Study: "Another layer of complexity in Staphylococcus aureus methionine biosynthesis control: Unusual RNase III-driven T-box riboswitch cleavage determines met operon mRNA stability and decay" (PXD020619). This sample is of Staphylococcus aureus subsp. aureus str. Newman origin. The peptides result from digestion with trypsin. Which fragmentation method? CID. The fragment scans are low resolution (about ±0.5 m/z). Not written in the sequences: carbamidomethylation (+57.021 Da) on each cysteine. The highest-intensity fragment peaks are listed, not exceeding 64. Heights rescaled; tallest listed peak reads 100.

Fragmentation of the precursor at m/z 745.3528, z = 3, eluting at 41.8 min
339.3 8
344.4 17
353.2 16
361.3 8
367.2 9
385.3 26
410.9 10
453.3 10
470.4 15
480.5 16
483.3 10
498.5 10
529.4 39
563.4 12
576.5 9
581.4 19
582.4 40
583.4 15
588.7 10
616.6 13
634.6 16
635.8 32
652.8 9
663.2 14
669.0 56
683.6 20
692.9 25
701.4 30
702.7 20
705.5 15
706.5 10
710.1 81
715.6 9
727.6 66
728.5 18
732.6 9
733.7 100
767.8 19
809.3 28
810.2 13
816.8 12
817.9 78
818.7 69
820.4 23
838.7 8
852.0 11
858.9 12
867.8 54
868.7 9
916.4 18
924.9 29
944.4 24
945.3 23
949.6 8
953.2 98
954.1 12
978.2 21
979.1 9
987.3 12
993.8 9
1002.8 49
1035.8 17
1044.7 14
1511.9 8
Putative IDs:
* ETVGNVTDNKNLEN[+0.9840]EGKEDK [almost certain, 98%]
PTMs: deamidation on N14
Chemical formula: C90H148N26O40
Monoisotopic mass: 2233.0346 Da
Precursor error: +0.9 ppm
Intensity explained: 50%
Bond coverage: 15 of 19
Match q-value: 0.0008
Protein: UPF0337 protein SAV0840 (SAV0840, Q99VG5)
Residues: 16-35
Species: Staphylococcus aureus
Measured neutral mass: 2233.037 Da
Order taken from the database: N11-L12, G16-E18, D19-K20
Fragment ions: y6^2 (353.2), y7^2 (410.9), b5-H2O (483.3), y5 (576.5), b6-H2O (582.4), b6-H2O isotope (583.4), y10^2 (588.7), b12-H2O^2 (634.6), y17^3 (635.8), y11^2 (652.8), y18^3 (669.0), b7 (701.4), y19^3 (702.7), y6 (705.5), y12^2 (710.1), y13^2 (767.8), y14^2 (817.9), y7 (820.4), y15^2 (867.8), y16^2 (924.9), y8 (949.6), y17^2 (953.2), b18-H2O^2 (978.2), b18^2 (987.3), y18^2 (1002.8)